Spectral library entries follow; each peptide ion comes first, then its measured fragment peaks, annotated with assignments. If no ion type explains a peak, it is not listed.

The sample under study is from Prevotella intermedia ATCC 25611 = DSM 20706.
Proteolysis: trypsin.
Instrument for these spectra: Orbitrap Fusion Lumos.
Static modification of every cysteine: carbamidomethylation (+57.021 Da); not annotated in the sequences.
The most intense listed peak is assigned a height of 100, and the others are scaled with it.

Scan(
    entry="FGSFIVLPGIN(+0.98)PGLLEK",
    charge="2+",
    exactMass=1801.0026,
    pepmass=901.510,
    mz_values=np.array([120.0807, 268.1659, 274.1187, 292.1298, 383.1935, 405.2139, 411.2028, 421.1880, 439.1970, 524.2873, 534.2716, 552.2822, 633.3397, 651.3491, 656.3989, 771.4261, 941.5332, 1038.5869, 1151.6691, 1250.7384]),
    intensity_values=np.array([16, 9, 9, 15, 16, 12, 9, 9, 10, 10, 10, 9, 9, 7, 100, 7, 6, 65, 24, 22]),
    ann=["immonium F", "int. LPG", "b3-18", "b3", "int. PGIN(+0.98)", "int. GSFI", "a4", "b4-18", "b4", "a5", "b5-18", "b5", "b6-18", "b6", "y6", "y7", "y9", "y10", "y11", "y12"]
)
Certainty: 99%

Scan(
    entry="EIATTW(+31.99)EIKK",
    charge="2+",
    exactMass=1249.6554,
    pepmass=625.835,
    mz_values=np.array([129.1022, 130.0863, 147.1128, 215.1392, 225.1235, 243.1343, 275.2079, 296.1609, 388.2923, 397.2094, 461.2040, 469.2549, 495.7663, 504.7722, 517.3355, 616.8323, 735.4021, 836.4508, 937.4990, 990.5266, 1008.5351]),
    intensity_values=np.array([45, 10, 31, 100, 11, 23, 17, 11, 7, 5, 6, 9, 5, 12, 7, 11, 10, 26, 29, 9, 52]),
    ann=["y1-18", "y1-17", "y1", "a2", "b2-18", "b2", "y2", "b3-18", "y3", "b4-18", "int. W(+31.99)EI", "y7^2+", "y8-18^2+", "y8^2+", "y4", "prec-18^2+", "y5", "y6", "y7", "y8-18", "y8"]
)
Certainty: 90%

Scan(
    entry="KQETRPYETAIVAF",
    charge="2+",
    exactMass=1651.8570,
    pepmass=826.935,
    mz_values=np.array([166.0861, 237.1232, 567.2838, 567.7853, 593.7955, 602.8020, 603.3035, 643.3459, 659.3433, 659.8453, 700.3711, 708.8788, 709.3789, 744.3923, 1032.5099, 1204.5962, 1289.6807, 1290.6884, 1317.6783, 1416.7366, 1417.7469]),
    intensity_values=np.array([23, 22, 13, 17, 26, 97, 100, 6, 63, 83, 8, 15, 23, 9, 11, 41, 15, 23, 29, 12, 14]),
    ann=["y1", "y2", "b9^2+", "b9^2+ isotope", "b10-18^2+", "b10^2+", "b10^2+ isotope", "b5", "b11^2+", "b11^2+ isotope", "b12-17^2+", "b12^2+", "b12^2+ isotope", "b13^2+", "b8", "b10", "a11", "a11 isotope", "b11", "b12", "b12 isotope"]
)
Certainty: 99%

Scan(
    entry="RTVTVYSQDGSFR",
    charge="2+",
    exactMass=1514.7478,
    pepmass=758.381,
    mz_values=np.array([112.0866, 120.0805, 157.1080, 158.0921, 175.1187, 241.1295, 258.1559, 305.1608, 322.1874, 329.2295, 357.2246, 392.1929, 409.2207, 449.2151, 458.2720, 466.2411, 529.3461, 540.3128, 557.3413, 692.4107, 720.4053, 749.3768, 749.8722, 779.3316, 796.3594, 807.4359, 935.4968, 959.4218, 1033.4971, 1050.5219, 1058.4897, 1107.5457, 1159.5376, 1166.5803, 1176.5635, 1177.5564, 1194.5775, 1258.6042, 1313.6490, 1341.6439, 1342.6462, 1359.6553]),
    intensity_values=np.array([7, 9, 10, 8, 23, 4, 3, 10, 3, 3, 2, 3, 2, 6, 3, 95, 5, 2, 10, 3, 9, 28, 100, 2, 6, 4, 6, 11, 9, 61, 6, 4, 9, 4, 4, 5, 7, 8, 9, 5, 8, 16]),
    ann=["immonium R-17", "immonium F", "y1-18", "y1-17", "y1", "b2-17", "b2", "y2-17", "y2", "a3", "b3", "y3-17", "y3", "y4-17", "b4", "y4", "a5", "b5-17", "b5", "a6", "b6", "prec-18^2+", "prec-17^2+", "y7-17", "y7", "b7", "b8", "y8", "b9-17", "b9", "y9", "b10", "y10", "a11", "b11-18", "b11-17", "b11", "y11", "a12", "b12", "b12 isotope", "y12"]
)
Certainty: 99%